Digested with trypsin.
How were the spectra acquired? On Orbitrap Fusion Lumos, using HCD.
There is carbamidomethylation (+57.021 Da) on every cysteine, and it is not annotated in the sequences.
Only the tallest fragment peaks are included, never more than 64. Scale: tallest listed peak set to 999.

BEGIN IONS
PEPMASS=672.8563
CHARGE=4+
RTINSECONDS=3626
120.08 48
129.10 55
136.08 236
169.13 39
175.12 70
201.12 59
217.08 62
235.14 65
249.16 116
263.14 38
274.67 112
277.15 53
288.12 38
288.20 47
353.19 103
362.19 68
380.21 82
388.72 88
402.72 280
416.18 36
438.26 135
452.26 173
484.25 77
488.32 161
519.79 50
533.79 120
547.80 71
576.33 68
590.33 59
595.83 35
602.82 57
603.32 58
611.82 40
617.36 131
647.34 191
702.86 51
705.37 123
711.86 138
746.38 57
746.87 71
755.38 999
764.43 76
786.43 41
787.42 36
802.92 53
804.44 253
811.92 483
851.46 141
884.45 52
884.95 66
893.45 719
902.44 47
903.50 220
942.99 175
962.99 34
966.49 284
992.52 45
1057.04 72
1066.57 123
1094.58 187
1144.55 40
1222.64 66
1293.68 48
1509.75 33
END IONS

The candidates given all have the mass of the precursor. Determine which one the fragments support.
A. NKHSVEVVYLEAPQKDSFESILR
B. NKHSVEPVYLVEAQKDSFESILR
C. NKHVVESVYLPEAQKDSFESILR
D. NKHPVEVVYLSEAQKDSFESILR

Chosen: D (NKHPVEVVYLSEAQKDSFESILR). b and y ions with a match: 14 for A, 17 for B, 17 for C and 34 for D.

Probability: 99%
Explained peaks:
immonium F 120.08
immonium Y 136.08
y(1) 175.12
internal LS 201.12
internal SE 217.08
internal VY-CO 235.14
internal YL-CO 249.16
internal VY 263.14
internal YL 277.15
internal SEA 288.12
y(2) 288.20
b(6)++ 353.19
b(3)-H2O 362.19
b(3) 380.21
b(7)++ 402.72
internal SEAQ 416.18
b(8)++ 452.26
y(4) 488.32
b(9)++ 533.79
y(9)++ 547.80
b(5) 576.33
b(10)++ 590.33
y(10)-H2O++ 602.82
y(10)-NH3++ 603.32
y(10)++ 611.82
y(5) 617.36
y(11)++ 647.34
y(12)-H2O++ 702.86
b(6) 705.37
y(12)++ 711.86
y(13)-H2O++ 746.38
y(13)-NH3++ 746.87
y(13)++ 755.38
y(6) 764.43
b(7)-H2O 786.43
b(7)-NH3 787.42
y(14)-H2O++ 802.92
b(7) 804.44
y(14)++ 811.92
y(7) 851.46
y(15)-H2O++ 884.45
y(15)-NH3++ 884.95
y(15)++ 893.45
b(8) 903.50
y(16)++ 942.99
b(17)++ 962.99
y(8) 966.49
y(17)++ 992.52
y(18)++ 1057.04
b(9) 1066.57
y(9) 1094.58
b(20)++ 1144.55
y(10) 1222.64
y(11) 1293.68
y(13) 1509.75